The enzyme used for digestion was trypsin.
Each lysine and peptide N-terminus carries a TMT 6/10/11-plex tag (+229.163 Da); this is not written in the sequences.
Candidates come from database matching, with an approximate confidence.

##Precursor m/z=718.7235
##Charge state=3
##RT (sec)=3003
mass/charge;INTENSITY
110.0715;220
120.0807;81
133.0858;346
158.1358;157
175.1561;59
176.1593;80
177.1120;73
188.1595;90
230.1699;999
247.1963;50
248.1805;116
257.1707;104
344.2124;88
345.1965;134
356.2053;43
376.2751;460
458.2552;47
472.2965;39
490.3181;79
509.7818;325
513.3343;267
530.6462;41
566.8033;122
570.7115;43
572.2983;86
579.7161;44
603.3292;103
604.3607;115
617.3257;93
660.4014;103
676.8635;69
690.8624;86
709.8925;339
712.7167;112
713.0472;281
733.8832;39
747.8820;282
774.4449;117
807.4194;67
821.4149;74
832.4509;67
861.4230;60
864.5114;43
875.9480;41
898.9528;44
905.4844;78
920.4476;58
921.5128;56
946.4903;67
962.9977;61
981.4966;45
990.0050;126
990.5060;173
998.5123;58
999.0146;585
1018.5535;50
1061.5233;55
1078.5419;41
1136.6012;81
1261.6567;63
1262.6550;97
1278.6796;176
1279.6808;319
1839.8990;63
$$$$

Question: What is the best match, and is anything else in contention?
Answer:
  DSNKDNTFNFHK - 0.99

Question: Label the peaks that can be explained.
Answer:
ion	m/z
y1	376.2751
y2	513.3343
y2²⁺	257.1707
y3	660.4014
y4	774.4449
y5	921.5128
y7	1136.6012
y11²⁺	905.4844
b1	345.1965
b5	1018.5535
b5²⁺	509.7818
b6²⁺	566.8033
b7²⁺	617.3257
b8²⁺	690.8624
b9²⁺	747.8820
b10²⁺	821.4149
prec-H2O³⁺	712.7167
prec-NH3³⁺	713.0472
imm(H)	110.0715
imm(F)	120.0807
cleaved tag	230.1699

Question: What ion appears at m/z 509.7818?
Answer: m/z 509.7818, ion b5²⁺, the first 5 residues (DSNKD), charge 2+.